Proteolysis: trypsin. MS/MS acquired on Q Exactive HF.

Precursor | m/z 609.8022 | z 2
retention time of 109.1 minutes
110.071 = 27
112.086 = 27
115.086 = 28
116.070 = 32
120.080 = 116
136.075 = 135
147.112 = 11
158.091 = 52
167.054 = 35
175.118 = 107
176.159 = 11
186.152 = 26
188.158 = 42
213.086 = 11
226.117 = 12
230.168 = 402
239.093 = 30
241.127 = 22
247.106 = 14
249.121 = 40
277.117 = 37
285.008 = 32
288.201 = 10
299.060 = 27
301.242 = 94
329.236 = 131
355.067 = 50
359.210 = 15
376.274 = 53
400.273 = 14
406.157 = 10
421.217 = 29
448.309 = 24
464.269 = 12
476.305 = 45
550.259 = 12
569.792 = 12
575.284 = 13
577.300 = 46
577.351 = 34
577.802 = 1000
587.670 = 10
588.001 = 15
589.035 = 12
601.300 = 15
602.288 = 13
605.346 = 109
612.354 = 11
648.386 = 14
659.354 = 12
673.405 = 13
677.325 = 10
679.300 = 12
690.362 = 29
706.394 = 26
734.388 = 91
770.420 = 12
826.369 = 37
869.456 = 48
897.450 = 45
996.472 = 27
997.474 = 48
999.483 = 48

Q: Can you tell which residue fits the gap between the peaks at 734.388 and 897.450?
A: Between the peaks lies a gap of 163.062, matching tyrosine (Y), for which the residue mass is 163.063.

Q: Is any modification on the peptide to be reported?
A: Yes. What should be reported: a TMT 6/10/11-plex tag on the N-terminus and oxidation on M6.

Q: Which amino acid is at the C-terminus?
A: Arginine, symbol R.

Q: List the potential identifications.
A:
  [TMT6plex]-VFEEYM[Oxidation]R, firm, 99%

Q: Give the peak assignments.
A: 112.086 is R-17 immonium; 120.080 is F immonium; 136.075 is Y immonium; 158.091 is y1-17; 175.118 is y1; 230.168 is tag ion; 301.242 is a1; 329.236 is b1; 406.157 is internal FEE; 421.217 is y3-64; 448.309 is a2; 476.305 is b2; 550.259 is y4-64; 577.351 is a3; 577.802 is prec-64^2; 605.346 is b3; 679.300 is y5-64; 706.394 is a4; 734.388 is b4; 826.369 is y6-64; 869.456 is a5; 897.450 is b5

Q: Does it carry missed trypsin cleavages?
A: Missed cleavages: none.

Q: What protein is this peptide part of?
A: Thioredoxin reductase-like selenoprotein T (Selenot, P62342, Mus musculus), residues 54 to 60; the same sequence is also encoded elsewhere (other genes: 1).

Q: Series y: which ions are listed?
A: y1.